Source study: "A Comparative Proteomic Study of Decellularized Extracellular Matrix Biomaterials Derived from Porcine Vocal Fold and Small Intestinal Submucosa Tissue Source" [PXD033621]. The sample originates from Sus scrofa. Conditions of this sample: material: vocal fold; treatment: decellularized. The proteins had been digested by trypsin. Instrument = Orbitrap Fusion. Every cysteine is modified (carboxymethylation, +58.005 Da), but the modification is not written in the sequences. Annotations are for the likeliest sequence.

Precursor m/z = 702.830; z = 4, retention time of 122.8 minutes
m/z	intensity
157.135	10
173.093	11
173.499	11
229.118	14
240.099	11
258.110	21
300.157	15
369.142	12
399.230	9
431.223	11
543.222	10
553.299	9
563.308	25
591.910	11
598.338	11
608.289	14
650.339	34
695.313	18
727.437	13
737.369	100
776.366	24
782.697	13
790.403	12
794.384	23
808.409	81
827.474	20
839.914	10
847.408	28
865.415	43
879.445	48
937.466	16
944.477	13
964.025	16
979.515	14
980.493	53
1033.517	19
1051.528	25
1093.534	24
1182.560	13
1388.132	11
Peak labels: 563.308: y5+ | 650.339: y6+ | 737.369: y7+ | 808.409: y8+ | 879.445: y9+ | 980.493: y10+ | 1051.528: y11+ | 1182.560: y12+ | 695.313: b5+ | 794.384: b6+ | 865.415: b7+ | 1093.534: b9+ | 790.403: y8-H2O+ | 431.223: y9-H2O++ | 1033.517: y11-H2O+ | 258.110: b4-NH3++ | 776.366: b6-H2O+ | 847.408: b7-H2O+ | 173.093: internal AT | 229.118: internal LD | 300.157: internal ALD
Rank 1: EKLCYVALDFEQEMATAASSSSLEK (near certain)
Modified residues: only the fixed ones; Explained intensity: 73%; Bond coverage: 12 of 24; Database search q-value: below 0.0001; Residues whose order the peaks leave open: E1-Y5, L8-D9, F10-E13, S21-K25